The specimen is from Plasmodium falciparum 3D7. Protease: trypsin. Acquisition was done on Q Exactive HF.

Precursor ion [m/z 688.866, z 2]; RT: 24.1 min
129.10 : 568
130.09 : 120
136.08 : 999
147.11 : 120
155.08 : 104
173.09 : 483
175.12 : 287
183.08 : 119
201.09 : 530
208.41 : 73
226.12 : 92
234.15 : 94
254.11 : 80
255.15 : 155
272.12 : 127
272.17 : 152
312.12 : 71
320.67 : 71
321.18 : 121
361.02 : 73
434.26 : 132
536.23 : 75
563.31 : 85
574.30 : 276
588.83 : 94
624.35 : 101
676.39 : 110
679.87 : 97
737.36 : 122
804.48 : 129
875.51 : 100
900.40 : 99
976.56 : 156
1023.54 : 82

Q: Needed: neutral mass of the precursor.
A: It comes to 1375.717 Da, via (m/z − 1.00728) × 2.

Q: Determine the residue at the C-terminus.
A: Lysine (K).

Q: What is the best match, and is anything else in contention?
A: EAAETAKIELSSK
How sure: 99%

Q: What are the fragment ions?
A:
ion	m/z
y1-H2O	129.10
y1-NH3	130.09
y1	147.11
a2	173.09
b2-H2O	183.08
b2	201.09
y2	234.15
b3-H2O	254.11
b3	272.12
y3	321.18
y4	434.26
y5	563.31
y11^2	588.83
y12^2	624.35
y6	676.39
prec-H2O^2	679.87
y7	804.48
y8	875.51
y9	976.56

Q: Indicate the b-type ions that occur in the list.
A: b2 and b3.

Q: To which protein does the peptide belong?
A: Heat shock protein 70 (PF3D7_1134000, Q8II24), residues 298 to 310.